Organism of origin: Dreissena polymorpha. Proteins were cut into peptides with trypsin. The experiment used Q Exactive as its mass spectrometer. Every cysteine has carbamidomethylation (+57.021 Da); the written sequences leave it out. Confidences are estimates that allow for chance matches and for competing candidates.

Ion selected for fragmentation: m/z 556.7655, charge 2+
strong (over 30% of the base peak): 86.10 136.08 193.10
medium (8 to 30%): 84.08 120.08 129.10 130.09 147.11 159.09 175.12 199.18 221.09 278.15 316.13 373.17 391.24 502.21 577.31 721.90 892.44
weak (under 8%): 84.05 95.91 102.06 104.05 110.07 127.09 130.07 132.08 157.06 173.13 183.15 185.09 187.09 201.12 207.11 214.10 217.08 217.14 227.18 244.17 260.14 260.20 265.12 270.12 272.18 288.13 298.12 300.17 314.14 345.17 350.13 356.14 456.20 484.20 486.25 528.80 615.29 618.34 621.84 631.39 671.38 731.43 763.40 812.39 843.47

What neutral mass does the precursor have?
1111.516 Da, the result of (m/z minus 1.00728) times 2.

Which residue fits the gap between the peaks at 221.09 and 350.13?
The match is glutamate (E): gap 129.04, residue mass 129.04.

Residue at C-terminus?
Lysine [K].

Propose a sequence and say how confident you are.
GYEWWIMK - very strong

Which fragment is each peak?
y1 147.11 | y2 278.15 | y3 391.24 | y4 577.31 | y5 763.40 | y6 892.44 | b2 221.09 | b3 350.13 | y1-18 129.10 | y1-17 130.09 | y2-18 260.14 | a2 193.10 | WI-28 internal 272.18 | EW-28 internal 288.13 | EW-18 internal 298.12 | WI internal 300.17 | EW internal 316.13 | WW-28 internal 345.17 | WW internal 373.17 | EWW-18 internal 484.20 | WWI internal 486.25 | EWW internal 502.21 | EWWI internal 615.29 | E-18 immonium 84.05 | K-17 immonium 84.08 | L/I immonium 86.10 | E immonium 102.06 | M immonium 104.05 | Y immonium 136.08 | W immonium 159.09

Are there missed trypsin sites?
Zero missed sites.